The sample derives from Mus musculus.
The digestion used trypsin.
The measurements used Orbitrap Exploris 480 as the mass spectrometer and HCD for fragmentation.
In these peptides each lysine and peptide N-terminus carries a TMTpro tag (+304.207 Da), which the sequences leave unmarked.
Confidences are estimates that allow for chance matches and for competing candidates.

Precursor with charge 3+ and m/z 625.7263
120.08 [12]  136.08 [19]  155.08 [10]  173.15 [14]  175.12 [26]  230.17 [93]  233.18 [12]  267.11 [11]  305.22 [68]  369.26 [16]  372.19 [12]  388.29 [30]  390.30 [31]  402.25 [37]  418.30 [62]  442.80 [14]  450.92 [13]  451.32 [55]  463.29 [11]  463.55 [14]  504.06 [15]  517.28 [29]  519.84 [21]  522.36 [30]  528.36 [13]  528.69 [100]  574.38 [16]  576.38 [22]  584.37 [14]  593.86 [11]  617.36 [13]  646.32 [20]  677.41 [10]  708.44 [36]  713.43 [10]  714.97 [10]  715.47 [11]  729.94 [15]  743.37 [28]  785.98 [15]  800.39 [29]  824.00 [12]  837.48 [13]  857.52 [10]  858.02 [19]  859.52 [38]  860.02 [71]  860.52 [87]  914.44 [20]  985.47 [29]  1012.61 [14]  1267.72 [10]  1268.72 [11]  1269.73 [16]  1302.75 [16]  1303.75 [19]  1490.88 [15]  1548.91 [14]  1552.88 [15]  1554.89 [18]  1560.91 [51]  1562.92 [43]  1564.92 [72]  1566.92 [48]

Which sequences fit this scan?
ISTKEWAK
Estimated confidence: 0.99

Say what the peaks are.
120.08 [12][none]  136.08 [19][none]  155.08 [10][none]  173.15 [14][none]  175.12 [26][none]  230.17 [93][none]  233.18 [12][none]  267.11 [11][none]  305.22 [68][intact tag]  369.26 [16][none]  372.19 [12][none]  388.29 [30][none]  390.30 [31][a1]  402.25 [37][none]  418.30 [62][b1]  442.80 [14][none]  450.92 [13][none]  451.32 [55][y1]  463.29 [11][none]  463.55 [14][none]  504.06 [15][none]  517.28 [29][none]  519.84 [21][none]  522.36 [30][y2]  528.36 [13][none]  528.69 [100][none]  574.38 [16][none]  576.38 [22][none]  584.37 [14][b5++]  593.86 [11][none]  617.36 [13][none]  646.32 [20][none]  677.41 [10][b6++]  708.44 [36][y3]  713.43 [10][none]  714.97 [10][none]  715.47 [11][none]  729.94 [15][none]  743.37 [28][none]  785.98 [15][none]  800.39 [29][none]  824.00 [12][none]  837.48 [13][y4]  857.52 [10][none]  858.02 [19][none]  859.52 [38][none]  860.02 [71][none]  860.52 [87][none]  914.44 [20][none]  985.47 [29][none]  1012.61 [14][none]  1267.72 [10][none]  1268.72 [11][none]  1269.73 [16][none]  1302.75 [16][none]  1303.75 [19][none]  1490.88 [15][none]  1548.91 [14][none]  1552.88 [15][none]  1554.89 [18][none]  1560.91 [51][none]  1562.92 [43][none]  1564.92 [72][none]  1566.92 [48][none]

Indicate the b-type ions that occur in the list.
b1, b5 and b6.

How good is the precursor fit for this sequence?
The computed m/z is 625.7222; the error is therefore +6.6 ppm.

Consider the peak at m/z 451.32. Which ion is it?
It is y1 at m/z 451.32: the last residue (K), charge 1+.